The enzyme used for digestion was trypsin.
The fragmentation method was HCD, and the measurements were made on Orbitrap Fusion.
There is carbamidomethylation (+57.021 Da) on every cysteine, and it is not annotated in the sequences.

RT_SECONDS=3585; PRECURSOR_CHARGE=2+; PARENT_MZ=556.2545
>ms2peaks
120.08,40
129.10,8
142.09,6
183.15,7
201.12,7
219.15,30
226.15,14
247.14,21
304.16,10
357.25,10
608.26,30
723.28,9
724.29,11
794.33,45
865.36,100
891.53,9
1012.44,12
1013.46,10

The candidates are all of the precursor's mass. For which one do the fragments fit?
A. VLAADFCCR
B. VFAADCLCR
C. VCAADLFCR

The answer is B. The counts of b and y ions that match are 1 for A, 6 for B and 1 for C.

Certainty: 99%
What each peak is: y4 608.26 | y5 723.28 | y6 794.33 | y7 865.36 | y8 1012.44 | b2 247.14 | a2 219.15 | immonium F 120.08